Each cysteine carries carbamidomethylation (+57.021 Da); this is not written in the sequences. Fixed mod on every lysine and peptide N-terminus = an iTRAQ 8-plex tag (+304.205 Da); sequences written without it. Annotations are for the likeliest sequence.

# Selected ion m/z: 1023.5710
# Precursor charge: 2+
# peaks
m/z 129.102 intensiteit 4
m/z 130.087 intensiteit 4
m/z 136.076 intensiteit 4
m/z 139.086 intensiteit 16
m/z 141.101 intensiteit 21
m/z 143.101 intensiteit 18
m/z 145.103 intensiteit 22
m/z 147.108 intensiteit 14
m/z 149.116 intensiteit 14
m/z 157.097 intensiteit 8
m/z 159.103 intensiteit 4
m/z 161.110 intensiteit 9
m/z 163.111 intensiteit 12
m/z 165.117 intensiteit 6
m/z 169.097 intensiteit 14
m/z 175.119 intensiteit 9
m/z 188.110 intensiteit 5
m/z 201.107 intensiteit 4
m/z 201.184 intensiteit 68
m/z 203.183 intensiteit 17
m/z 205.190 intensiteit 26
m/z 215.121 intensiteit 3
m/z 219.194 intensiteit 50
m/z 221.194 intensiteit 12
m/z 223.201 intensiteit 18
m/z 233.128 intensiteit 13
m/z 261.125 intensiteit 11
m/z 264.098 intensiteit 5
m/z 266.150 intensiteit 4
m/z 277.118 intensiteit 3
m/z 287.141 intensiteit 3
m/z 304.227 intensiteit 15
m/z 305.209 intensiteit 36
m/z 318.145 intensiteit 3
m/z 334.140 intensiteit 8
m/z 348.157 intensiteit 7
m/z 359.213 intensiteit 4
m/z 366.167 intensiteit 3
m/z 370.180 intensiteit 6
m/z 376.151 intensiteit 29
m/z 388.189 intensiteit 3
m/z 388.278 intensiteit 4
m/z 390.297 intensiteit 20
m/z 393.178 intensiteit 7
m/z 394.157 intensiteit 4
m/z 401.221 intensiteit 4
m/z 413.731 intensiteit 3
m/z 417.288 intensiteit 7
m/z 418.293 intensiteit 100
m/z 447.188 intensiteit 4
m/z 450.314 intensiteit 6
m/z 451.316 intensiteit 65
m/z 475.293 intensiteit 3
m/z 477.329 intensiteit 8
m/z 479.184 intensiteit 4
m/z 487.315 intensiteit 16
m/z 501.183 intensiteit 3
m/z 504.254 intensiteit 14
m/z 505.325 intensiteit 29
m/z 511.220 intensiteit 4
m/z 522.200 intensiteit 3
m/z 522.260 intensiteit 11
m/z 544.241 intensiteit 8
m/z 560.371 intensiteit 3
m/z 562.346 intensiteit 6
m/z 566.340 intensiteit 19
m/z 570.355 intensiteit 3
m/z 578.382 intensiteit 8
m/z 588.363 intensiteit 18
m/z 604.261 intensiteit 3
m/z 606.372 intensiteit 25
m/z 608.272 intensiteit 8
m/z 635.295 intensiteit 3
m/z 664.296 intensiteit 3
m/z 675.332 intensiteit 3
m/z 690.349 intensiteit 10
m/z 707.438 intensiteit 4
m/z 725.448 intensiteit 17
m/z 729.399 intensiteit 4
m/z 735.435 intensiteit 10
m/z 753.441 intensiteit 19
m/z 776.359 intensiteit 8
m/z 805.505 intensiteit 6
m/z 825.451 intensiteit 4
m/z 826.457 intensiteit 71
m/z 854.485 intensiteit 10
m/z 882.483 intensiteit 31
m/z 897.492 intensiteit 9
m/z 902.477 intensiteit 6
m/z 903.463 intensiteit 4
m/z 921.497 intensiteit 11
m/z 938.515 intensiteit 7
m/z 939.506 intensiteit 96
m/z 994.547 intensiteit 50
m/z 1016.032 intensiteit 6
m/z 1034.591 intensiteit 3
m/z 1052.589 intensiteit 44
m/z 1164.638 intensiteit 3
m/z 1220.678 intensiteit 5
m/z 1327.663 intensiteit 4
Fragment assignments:
m/z 136.076: imm Y
m/z 141.101: int PA-CO
m/z 169.097: int PA
m/z 266.150: int PAP
m/z 277.118: int FE
m/z 305.209: intact tag
m/z 334.140: int FEG
m/z 376.151: int PYD
m/z 390.297: a1
m/z 418.293: b1
m/z 447.188: int APYD
m/z 451.316: y1
m/z 477.329: a2
m/z 487.315: b2-H2O
m/z 505.325: b2
m/z 544.241: int PAPYD
m/z 566.340: y2
m/z 578.382: a3
m/z 588.363: b3-H2O
m/z 606.372: b3
m/z 725.448: a4
m/z 729.399: y3
m/z 735.435: b4-H2O
m/z 753.441: b4
m/z 826.457: y4
m/z 854.485: a5
m/z 882.483: b5
m/z 897.492: y5
m/z 921.497: b6-H2O
m/z 939.506: b6
m/z 994.547: y6
m/z 1052.589: b7
m/z 1164.638: y8
m/z 1220.678: b9
Suggested sequence: LSTFEGIPAPYDK
Confidence in the match: very high
Chemical formula: C81[13C]14H148N20[15N]2O27
Calculated monoisotopic mass: 2045.1295 Da
Error: -1.0 ppm
Cleavages seen: 12 of 12
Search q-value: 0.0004
From protein: Uncharacterized protein (PHATRDRAFT_25375, B7FSS8)
Position in protein: 102-114
Species: Phaeodactylum tricornutum

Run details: The sample was sourced from Phaeodactylum tricornutum. Experimental condition: material: cells. Protease for the digest: trypsin. Source instrument: LTQ Orbitrap Velos.